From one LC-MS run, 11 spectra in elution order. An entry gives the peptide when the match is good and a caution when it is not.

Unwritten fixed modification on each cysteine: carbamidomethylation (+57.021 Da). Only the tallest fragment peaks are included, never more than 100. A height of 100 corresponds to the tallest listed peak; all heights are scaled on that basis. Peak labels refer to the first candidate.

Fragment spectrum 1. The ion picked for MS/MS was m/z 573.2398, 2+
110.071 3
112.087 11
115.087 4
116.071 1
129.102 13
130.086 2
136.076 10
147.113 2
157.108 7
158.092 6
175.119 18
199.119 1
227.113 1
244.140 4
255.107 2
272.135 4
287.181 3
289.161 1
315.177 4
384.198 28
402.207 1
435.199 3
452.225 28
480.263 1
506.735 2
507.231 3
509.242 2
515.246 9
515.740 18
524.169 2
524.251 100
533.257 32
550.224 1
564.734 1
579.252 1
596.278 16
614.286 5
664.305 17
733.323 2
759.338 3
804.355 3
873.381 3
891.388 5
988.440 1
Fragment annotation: 175.12 (y1), 289.16 (y2), 452.23 (y3), 664.31 (y5), 244.14 (b2), 315.18 (b3), 157.11 (y1-H2O), 158.09 (y1-NH3), 272.14 (y2-NH3), 435.20 (y3-NH3), 550.22 (y4-NH3), 733.32 (y6-H3PO4), 804.36 (y7-H3PO4), 891.39 (y8-H3PO4), 227.11 (b2-NH3), 384.20 (b4-H3PO4), 596.28 (b6-H3PO4), 759.34 (b7-H3PO4), 873.38 (b8-H3PO4), 287.18 (a3), 524.25 (p-H3PO4++), 112.09 (immonium R-NH3), 136.08 (immonium Y)
Likeliest peptide: RSAS[+79.9663]PDYNR, confident

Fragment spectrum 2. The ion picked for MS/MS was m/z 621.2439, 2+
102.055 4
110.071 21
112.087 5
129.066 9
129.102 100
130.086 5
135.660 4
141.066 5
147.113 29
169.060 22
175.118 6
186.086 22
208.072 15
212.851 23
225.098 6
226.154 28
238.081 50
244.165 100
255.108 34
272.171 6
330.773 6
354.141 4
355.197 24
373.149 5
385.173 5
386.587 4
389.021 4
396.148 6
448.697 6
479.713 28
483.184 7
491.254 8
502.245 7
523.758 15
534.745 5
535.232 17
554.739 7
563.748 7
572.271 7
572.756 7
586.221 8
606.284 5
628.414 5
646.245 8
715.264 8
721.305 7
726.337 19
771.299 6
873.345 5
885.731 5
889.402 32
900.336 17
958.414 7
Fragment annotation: 147.11 (y1), 244.17 (y2), 502.25 (y4), 726.34 (y6), 889.40 (y7), 186.09 (b2), 129.10 (y1-H2O), 130.09 (y1-NH3), 226.15 (y2-H2O), 355.20 (y3-H2O), 958.41 (y8-H3PO4), 479.71 (y8-H3PO4++), 169.06 (b2-NH3), 255.11 (b3-H3PO4), 771.30 (b7-H3PO4), 900.34 (b8-H3PO4), 225.10 (internal-SH), 354.14 (internal-SHE), 396.15 (internal-HEE), 483.18 (internal-SHEE), 102.06 (immonium E), 110.07 (immonium H)
Likeliest peptide: GQS[+79.9663]YSHEEPK, confident

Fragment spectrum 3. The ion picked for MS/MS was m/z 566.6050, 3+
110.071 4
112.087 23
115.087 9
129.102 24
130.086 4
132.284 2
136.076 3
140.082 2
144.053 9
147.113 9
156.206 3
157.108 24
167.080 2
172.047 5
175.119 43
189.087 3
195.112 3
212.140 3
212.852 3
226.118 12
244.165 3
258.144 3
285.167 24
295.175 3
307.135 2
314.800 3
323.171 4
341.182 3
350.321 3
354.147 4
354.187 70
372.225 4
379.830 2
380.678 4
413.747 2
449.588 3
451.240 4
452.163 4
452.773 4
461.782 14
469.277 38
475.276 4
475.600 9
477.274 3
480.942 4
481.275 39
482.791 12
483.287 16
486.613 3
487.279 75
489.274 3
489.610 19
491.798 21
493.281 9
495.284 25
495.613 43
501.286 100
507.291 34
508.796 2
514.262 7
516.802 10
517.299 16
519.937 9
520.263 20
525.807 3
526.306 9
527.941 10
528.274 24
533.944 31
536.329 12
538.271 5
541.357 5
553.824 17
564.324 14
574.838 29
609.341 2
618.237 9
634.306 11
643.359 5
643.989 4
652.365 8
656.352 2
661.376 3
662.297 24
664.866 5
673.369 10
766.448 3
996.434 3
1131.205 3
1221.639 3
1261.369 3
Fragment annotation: 175.12 (y1), 541.36 (y4), 285.17 (b2), 452.16 (b3), 157.11 (y1-H2O), 482.79 (y8-H3PO4++), 526.31 (y9-H3PO4++), 574.84 (y10-H3PO4++), 354.19 (b3-H3PO4), 451.24 (b4-H3PO4), 538.27 (b5-H3PO4), 618.24 (b5-H2O), 533.94 (p-H3PO4+++), 112.09 (immonium R-NH3)
Likeliest peptide: RQS[+79.9663]PSPS[+79.9663]TRPIRR, tentative or RQS[+79.9663]PS[+79.9663]PSTRPIRR, tentative or RQS[+79.9663]PSPST[+79.9663]RPIRR, doubtful

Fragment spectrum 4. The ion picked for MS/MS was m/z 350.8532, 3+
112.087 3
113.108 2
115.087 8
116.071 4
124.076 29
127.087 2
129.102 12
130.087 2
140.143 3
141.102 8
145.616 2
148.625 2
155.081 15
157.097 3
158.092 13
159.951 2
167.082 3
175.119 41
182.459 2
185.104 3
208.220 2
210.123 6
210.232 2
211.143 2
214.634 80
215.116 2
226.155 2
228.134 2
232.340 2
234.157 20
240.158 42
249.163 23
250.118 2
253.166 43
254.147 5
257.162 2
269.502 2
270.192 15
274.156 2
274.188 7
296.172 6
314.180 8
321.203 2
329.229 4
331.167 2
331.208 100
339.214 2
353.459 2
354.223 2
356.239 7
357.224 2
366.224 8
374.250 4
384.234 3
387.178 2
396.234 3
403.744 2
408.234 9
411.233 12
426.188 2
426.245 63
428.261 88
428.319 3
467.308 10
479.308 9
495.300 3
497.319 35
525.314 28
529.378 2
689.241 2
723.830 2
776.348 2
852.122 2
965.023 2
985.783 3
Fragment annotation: 175.12 (y1), 274.19 (y2), 331.21 (y3), 428.26 (y4), 214.63 (y4++), 270.19 (b2), 357.22 (b3), 158.09 (y1-NH3), 257.16 (y2-NH3), 314.18 (y3-NH3), 411.23 (y4-NH3), 253.17 (b2-NH3), 127.09 (b2-NH3++), 339.21 (b3-H2O), 426.25 (b4-H3PO4), 525.31 (b5-H3PO4), 329.23 (a3), 129.10 (internal-GV-CO), 155.08 (internal-PG), 157.10 (internal-GV), 112.09 (immonium R-NH3)
Likeliest peptide: LRSS[+79.9663]VPGVR, fairly confident or LRS[+79.9663]SVPGVR, doubtful

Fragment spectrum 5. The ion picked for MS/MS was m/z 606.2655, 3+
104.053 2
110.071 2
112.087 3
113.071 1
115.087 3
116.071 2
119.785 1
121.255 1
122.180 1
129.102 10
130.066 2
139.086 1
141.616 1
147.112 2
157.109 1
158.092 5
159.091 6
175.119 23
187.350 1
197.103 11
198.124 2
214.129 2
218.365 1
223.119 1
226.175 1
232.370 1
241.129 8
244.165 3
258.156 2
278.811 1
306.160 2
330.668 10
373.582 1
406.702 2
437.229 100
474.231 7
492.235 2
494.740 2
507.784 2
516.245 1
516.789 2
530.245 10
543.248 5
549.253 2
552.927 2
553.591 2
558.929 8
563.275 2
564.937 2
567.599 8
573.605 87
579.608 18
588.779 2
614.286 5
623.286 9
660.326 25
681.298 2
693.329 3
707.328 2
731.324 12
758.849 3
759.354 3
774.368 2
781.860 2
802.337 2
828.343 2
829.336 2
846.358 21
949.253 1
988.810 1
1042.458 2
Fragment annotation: 175.12 (y1), 306.16 (y2), 492.24 (y3), 563.28 (y4), 660.33 (y5), 330.67 (y5++), 437.23 (y7++), 494.74 (y8++), 588.78 (y10++), 258.16 (b2), 474.23 (b4), 157.11 (y1-H2O), 158.09 (y1-NH3), 623.29 (y11-H3PO4++), 241.13 (b2-NH3), 543.25 (b5-H3PO4), 731.32 (b7-H3PO4), 846.36 (b8-H3PO4), 530.25 (b10-H3PO4++), 614.29 (b12-H3PO4++), 707.33 (b13-H3PO4++), 573.61 (p-H3PO4+++), 214.13 (internal-GR), 104.05 (immonium M), 112.09 (immonium R-NH3), 159.09 (immonium W)
Likeliest peptide: TRTDS[+79.9663]TSDGRPAWMR, fairly confident

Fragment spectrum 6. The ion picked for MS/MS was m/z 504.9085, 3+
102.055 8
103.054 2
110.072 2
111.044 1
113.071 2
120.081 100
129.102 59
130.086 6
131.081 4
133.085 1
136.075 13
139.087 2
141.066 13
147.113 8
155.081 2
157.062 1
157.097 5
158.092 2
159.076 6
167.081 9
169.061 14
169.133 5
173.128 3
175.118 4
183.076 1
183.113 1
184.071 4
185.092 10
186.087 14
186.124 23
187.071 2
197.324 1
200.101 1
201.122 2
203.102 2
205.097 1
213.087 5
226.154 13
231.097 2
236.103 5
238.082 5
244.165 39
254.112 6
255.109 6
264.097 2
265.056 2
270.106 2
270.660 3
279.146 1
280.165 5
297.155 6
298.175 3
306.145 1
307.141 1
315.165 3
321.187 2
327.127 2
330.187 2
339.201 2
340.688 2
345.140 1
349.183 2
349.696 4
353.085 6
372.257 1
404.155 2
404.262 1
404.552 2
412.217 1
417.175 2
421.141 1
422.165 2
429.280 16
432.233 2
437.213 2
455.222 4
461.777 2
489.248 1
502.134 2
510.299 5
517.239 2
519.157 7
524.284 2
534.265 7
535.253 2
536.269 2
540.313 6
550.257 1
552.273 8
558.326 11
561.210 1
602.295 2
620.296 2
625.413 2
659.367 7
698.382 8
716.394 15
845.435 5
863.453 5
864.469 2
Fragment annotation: 147.11 (y1), 244.17 (y2), 372.26 (y3), 429.28 (y4), 558.33 (y5), 659.37 (y6), 330.19 (y6++), 716.39 (y7), 863.45 (y8), 432.23 (y8++), 186.09 (b2), 353.09 (b3), 129.10 (y1-H2O), 130.09 (y1-NH3), 226.15 (y2-H2O), 540.31 (y5-H2O), 270.66 (y5-H2O++), 321.19 (y6-H2O++), 698.38 (y7-H2O), 349.70 (y7-H2O++), 845.44 (y8-H2O), 169.06 (b2-NH3), 255.11 (b3-H3PO4), 519.16 (b5-H2O), 552.27 (b6-H3PO4), 158.09 (a2), 131.08 (internal-GT-CO), 141.07 (internal-GT-H2O), 157.10 (internal-PS-CO), 159.08 (internal-GT), 167.08 (internal-PS-H2O), 173.13 (internal-SL-CO), 183.11 (internal-SL-H2O), 185.09 (internal-PS), 186.12 (internal-GK), 187.07 (internal-EG), 201.12 (internal-SL), 203.10 (internal-TE-CO), 205.10 (internal-FG), 213.09 (internal-TE-H2O), 231.10 (internal-TE), 265.06 (internal-S[+79.9663]P), 280.17 (internal-PSL-H2O), 297.16 (internal-EGK-H2O), 298.18 (internal-PSL), 306.15 (internal-FGT), 315.17 (internal-EGK), 345.14 (internal-GTEG), 412.22 (internal-EGKP), 102.06 (immonium E), 120.08 (immonium F)
Likeliest peptide: ANS[+79.9663]PSLFGTEGKPK, confident

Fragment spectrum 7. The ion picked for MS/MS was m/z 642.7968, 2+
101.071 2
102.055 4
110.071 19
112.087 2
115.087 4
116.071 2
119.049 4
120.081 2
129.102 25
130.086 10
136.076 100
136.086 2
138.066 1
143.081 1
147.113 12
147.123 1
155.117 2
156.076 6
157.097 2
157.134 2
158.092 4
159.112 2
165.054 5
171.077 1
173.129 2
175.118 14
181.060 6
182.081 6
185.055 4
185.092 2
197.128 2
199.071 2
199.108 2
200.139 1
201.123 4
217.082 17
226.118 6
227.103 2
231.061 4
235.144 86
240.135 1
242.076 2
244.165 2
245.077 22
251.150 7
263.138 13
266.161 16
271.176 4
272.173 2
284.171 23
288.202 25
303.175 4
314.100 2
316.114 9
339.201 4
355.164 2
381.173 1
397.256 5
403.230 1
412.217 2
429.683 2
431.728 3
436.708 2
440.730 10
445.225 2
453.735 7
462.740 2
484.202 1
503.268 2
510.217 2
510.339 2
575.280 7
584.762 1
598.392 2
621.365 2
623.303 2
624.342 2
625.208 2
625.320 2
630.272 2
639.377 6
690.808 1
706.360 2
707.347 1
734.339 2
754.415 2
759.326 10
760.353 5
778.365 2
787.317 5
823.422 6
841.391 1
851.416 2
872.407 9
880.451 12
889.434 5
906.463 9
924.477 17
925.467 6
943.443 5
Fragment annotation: 147.11 (y1), 284.17 (y2), 397.26 (y3), 510.34 (y4), 639.38 (y5), 754.42 (y6), 263.14 (b2), 129.10 (y1-H2O), 130.09 (y1-NH3), 266.16 (y2-H2O), 621.37 (y5-H2O), 412.22 (y7-H3PO4++), 924.48 (y8-H3PO4), 462.74 (y8-H3PO4++), 235.14 (a2), 173.13 (internal-VT-CO), 201.12 (internal-VT), 217.08 (internal-DE-CO), 245.08 (internal-DE), 251.15 (internal-LH), 102.06 (immonium E), 110.07 (immonium H), 136.08 (immonium Y)
Likeliest peptide: YVTS[+79.9663]DELLHK, fairly confident

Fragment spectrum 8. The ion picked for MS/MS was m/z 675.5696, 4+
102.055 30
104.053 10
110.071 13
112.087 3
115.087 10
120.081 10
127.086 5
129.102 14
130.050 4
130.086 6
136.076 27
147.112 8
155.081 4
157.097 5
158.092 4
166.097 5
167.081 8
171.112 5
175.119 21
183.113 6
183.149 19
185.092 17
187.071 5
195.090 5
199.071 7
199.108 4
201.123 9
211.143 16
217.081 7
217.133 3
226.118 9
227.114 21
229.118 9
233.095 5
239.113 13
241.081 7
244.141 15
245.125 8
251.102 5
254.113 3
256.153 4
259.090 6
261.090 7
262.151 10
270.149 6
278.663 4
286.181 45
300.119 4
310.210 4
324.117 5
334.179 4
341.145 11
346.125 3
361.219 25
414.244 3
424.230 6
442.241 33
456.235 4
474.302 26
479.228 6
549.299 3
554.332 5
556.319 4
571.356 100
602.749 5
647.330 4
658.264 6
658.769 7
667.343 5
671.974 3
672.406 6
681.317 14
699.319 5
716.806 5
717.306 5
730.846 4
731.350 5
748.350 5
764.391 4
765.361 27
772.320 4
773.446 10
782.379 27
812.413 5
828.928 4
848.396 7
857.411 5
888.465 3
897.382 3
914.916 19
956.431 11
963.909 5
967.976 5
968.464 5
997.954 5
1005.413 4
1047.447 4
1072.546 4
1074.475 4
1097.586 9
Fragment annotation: 175.12 (y1), 262.15 (y2), 361.22 (y3), 474.30 (y4), 571.36 (y5), 286.18 (y5++), 672.41 (y6), 773.45 (y7), 888.47 (y8), 1072.55 (y10), 244.14 (b2), 442.24 (b4), 270.15 (b5++), 667.34 (b6), 334.18 (b6++), 782.38 (b7), 1074.48 (b9), 681.32 (b11++), 730.85 (b12++), 963.91 (b16++), 158.09 (y1-NH3), 245.13 (y2-NH3), 554.33 (y5-NH3), 764.39 (y14-H3PO4++), 828.93 (y15-H3PO4++), 967.98 (y17-H3PO4++), 227.11 (b2-NH3), 424.23 (b4-H2O), 765.36 (b7-NH3), 857.41 (b15-H3PO4++), 897.38 (b15-H2O++), 914.92 (b16-H3PO4++), 1005.41 (b17-H2O++), 414.24 (a4), 157.10 (internal-PS-CO), 167.08 (internal-PS-H2O), 171.11 (internal-PT-CO), 183.15 (internal-PL-CO), 185.09 (internal-PS), 199.07 (internal-DT-H2O), 199.11 (internal-PT), 211.14 (internal-PL), 217.08 (internal-DT), 226.12 (internal-PQ), 233.10 (internal-EM-CO), 261.09 (internal-EM), 300.12 (internal-PSD), 310.21 (internal-PLV), 341.15 (internal-PQD), 102.06 (immonium E), 104.05 (immonium M), 112.09 (immonium R-NH3), 136.08 (immonium Y), 731.35 (b12++ M+1)
Likeliest peptide: SRPTPQDYEMRVS[+79.9663]PSDTTPLVSR, confident

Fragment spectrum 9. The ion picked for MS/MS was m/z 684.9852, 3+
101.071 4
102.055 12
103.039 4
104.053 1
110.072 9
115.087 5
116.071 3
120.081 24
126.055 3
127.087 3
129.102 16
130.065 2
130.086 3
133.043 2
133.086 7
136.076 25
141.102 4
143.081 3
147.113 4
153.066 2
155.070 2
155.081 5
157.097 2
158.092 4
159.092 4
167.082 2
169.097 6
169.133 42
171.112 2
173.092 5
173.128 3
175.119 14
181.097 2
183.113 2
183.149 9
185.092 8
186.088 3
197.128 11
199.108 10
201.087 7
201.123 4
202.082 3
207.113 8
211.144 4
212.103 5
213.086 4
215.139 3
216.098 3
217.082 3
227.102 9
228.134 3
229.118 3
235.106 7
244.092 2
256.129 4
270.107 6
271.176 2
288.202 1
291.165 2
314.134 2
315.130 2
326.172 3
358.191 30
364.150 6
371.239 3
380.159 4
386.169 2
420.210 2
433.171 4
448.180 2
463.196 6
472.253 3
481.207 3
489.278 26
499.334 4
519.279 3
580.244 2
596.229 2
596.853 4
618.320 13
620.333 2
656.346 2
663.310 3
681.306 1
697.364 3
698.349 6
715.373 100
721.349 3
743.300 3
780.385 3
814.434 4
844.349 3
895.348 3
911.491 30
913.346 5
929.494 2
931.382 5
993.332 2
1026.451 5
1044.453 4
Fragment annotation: 175.12 (y1), 288.20 (y2), 489.28 (y4), 618.32 (y5), 715.37 (y6), 358.19 (y6++), 814.43 (y7), 911.49 (y8), 235.11 (b2), 364.15 (b3), 158.09 (y1-NH3), 271.18 (y2-NH3), 472.25 (y4-NH3), 697.36 (y6-H2O), 698.35 (y6-NH3), 596.23 (b5-H2O), 743.30 (b6-H2O), 844.35 (b7-H2O), 931.38 (b8-H3PO4), 1044.45 (b9-H3PO4), 207.11 (a2), 169.13 (internal-PV-CO), 173.09 (internal-AE-CO), 183.15 (internal-LP-CO), 197.13 (internal-PV), 199.11 (internal-PE-CO), 201.09 (internal-AE), 202.08 (internal-SN), 211.14 (internal-LP), 217.08 (internal-ES), 227.10 (internal-PE), 228.13 (internal-NL), 314.13 (internal-PES), 326.17 (internal-VPE), 102.06 (immonium E), 120.08 (immonium F), 136.08 (immonium Y)
Likeliest peptide: YAEYSFTS[+79.9663]LPVPESNLR, tentative or YAEYS[+79.9663]FTSLPVPESNLR, tentative or YAEYSFT[+79.9663]SLPVPESNLR, doubtful

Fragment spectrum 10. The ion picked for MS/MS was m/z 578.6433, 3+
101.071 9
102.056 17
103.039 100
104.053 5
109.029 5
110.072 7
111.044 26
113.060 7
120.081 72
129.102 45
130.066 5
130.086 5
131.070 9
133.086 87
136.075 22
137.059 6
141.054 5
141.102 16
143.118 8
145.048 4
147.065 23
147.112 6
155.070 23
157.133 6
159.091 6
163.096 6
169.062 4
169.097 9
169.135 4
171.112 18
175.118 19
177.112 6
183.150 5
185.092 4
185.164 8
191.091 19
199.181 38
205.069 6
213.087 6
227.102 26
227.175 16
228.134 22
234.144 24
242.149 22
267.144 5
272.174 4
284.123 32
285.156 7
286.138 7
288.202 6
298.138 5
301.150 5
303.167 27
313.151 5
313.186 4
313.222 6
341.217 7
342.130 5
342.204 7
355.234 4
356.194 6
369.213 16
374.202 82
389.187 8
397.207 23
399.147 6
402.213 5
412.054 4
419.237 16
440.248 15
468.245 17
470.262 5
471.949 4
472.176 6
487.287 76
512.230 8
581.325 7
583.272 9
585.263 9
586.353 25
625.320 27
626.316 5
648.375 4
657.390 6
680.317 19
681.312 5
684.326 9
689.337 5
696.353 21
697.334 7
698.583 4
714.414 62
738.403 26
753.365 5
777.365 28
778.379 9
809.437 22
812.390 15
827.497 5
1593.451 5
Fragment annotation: 147.11 (y1), 234.14 (y2), 472.18 (y4), 585.26 (y5), 684.33 (y6), 812.39 (y8), 227.18 (b2), 342.20 (b3), 625.32 (b6), 738.40 (b7), 809.44 (b8), 129.10 (y1-H2O), 130.09 (y1-NH3), 303.17 (y3-H3PO4), 374.20 (y4-H3PO4), 487.29 (y5-H3PO4), 586.35 (y6-H3PO4), 657.39 (y7-H3PO4), 714.41 (y8-H3PO4), 827.50 (y9-H3PO4), 199.18 (a2), 228.13 (internal-GAV), 242.15 (internal-GLA), 284.12 (internal-PEG), 313.19 (internal-ALGA), 341.22 (internal-LGAV), 342.13 (internal-DPE), 355.23 (internal-GLAL), 397.21 (internal-PEGL), 399.15 (internal-DPEG), 468.25 (internal-PEGLA), 581.33 (internal-PEGLAL), 102.06 (immonium E)
Likeliest peptide: ILDPEGLALGAVIAS[+79.9663]SK, fairly confident

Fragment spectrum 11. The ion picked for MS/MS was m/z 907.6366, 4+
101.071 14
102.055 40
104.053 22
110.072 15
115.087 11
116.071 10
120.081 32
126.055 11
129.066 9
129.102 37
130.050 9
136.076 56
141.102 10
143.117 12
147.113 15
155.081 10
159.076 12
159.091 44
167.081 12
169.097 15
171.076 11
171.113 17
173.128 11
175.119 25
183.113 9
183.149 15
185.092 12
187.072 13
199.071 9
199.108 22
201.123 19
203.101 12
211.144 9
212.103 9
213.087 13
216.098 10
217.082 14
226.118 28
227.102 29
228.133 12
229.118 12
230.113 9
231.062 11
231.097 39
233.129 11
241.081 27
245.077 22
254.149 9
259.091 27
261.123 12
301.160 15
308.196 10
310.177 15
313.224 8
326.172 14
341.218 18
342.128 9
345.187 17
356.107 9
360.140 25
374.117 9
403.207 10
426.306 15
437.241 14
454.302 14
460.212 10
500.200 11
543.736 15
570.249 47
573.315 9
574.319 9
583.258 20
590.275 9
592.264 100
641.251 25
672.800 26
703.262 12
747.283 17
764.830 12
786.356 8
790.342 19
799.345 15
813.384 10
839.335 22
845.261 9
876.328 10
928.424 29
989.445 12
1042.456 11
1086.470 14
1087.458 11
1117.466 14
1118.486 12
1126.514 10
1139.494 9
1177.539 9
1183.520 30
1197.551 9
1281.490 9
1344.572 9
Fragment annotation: 175.12 (y1), 845.26 (y7), 1281.49 (y11), 641.25 (y11++), 171.11 (b2), 341.22 (b4), 454.30 (b5), 813.38 (b8), 928.42 (b9), 1126.51 (b11), 1197.55 (b12), 345.19 (y3-H3PO4), 460.21 (y4-H3PO4), 747.28 (y7-H3PO4), 876.33 (y8-H3PO4), 1086.47 (y10-H3PO4), 543.74 (y10-H3PO4++), 1183.52 (y11-H3PO4), 592.26 (y11-H3PO4++), 143.12 (a2), 313.22 (a4), 426.31 (a5), 212.10 (internal-SAA-H2O), 228.13 (internal-GLG), 230.11 (internal-SAA), 308.20 (internal-PPL), 342.13 (internal-TEE-H2O), 360.14 (internal-TEE), 437.24 (internal-PPLE), 500.20 (internal-PTADD), 102.06 (immonium E), 104.05 (immonium M)
Likeliest peptide: LGLGIDEDDPTADDTSAAVTEEMPPLEGDDDTS[+79.9663]R, tentative or LGLGIDEDDPTADDTSAAVTEEMPPLEGDDDT[+79.9663]SR, doubtful

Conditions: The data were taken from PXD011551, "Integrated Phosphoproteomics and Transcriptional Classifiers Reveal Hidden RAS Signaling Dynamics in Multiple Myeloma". Biological source: Homo sapiens. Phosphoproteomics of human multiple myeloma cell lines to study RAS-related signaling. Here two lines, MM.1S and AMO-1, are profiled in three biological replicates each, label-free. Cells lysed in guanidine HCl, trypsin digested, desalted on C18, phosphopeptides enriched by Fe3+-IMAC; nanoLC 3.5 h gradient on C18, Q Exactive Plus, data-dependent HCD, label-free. Sample details: health: multiple myeloma; strain: AMO-1; extract: phosphopeptide enrichment (Fe3+-IMAC). The peptides result from digestion with trypsin. Fragmentation by HCD; spectra measured on Q Exactive Plus.